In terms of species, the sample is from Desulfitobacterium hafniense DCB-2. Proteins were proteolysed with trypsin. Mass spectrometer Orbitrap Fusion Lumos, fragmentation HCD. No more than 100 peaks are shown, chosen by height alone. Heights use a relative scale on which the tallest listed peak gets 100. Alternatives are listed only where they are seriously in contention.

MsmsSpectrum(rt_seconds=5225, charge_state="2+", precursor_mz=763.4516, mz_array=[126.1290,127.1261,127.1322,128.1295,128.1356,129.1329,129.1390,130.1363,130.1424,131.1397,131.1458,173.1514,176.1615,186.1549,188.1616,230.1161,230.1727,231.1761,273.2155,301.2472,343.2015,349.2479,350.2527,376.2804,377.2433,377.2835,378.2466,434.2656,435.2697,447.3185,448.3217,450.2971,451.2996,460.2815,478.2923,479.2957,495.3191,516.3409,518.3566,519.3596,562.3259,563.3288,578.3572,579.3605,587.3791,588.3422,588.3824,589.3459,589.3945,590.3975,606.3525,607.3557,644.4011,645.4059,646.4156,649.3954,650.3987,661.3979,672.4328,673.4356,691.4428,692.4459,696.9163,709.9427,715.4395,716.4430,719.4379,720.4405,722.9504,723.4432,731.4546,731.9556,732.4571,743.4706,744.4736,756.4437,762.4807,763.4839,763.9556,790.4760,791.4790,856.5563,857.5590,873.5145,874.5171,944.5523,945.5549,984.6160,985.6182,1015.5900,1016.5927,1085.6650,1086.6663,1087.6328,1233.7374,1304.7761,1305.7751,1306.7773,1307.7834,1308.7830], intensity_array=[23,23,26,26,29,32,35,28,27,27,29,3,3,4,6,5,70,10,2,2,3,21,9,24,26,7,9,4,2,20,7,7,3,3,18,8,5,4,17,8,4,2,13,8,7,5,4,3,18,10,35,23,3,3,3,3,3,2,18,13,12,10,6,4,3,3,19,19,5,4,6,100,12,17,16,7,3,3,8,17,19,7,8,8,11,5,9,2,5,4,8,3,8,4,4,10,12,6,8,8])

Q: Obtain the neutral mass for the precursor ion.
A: 1524.889 Da, where the mass equals 2 times (m/z − 1.00728).

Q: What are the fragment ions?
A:
376.2804 y1 +K[+229.1629]
447.3185 y2 +A
518.3566 y3 +A
589.3945 y4 +A
377.2433 b1 +[+229.1629]-F
478.2923 b2 +T
606.3525 b3 +Q
719.4379 b4 +L
790.4760 b5 +A
672.4328 y5-64
743.4706 y6-64
856.5563 y7-64
984.6160 y8-64
1085.6650 y9-64
460.2815 b2-18
588.3422 b3-18
873.5145 b6-64
944.5523 b7-64
1015.5900 b8-64
349.2479 a1
450.2971 a2
578.3572 a3
691.4428 a4
762.4807 a5
731.4546 precursor-64(2+)
343.2015 int. TQL
230.1727 whole tag
126.1290 reporter ion
127.1261 reporter ion
127.1322 reporter ion
128.1295 reporter ion
128.1356 reporter ion
129.1329 reporter ion
129.1390 reporter ion
130.1363 reporter ion
130.1424 reporter ion
131.1397 reporter ion
131.1458 reporter ion
231.1761 whole tag 13C
350.2527 a1 13C
377.2835 y1 13C
378.2466 b1 13C
448.3217 y2 13C
451.2996 a2 13C
479.2957 b2 13C
519.3596 y3 13C
579.3605 a3 13C
589.3459 b3-18 13C
590.3975 y4 13C
607.3557 b3 13C
673.4356 y5-64 13C
692.4459 a4 13C
744.4736 y6-64 13C

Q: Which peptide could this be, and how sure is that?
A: [+229.1629]-FTQLAM[+15.9949]AAAK[+229.1629]
Estimated confidence: secure

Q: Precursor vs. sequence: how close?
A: +9.6 ppm, based on a calculated m/z of 763.4443.

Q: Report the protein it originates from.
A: 3-oxoacyl-[acyl-carrier-protein] synthase 2 (Dhaf_3814, B8FRS0), residues 74 to 83.

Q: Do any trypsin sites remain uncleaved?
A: None present.

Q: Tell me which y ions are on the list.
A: y1, y2, y3 and y4.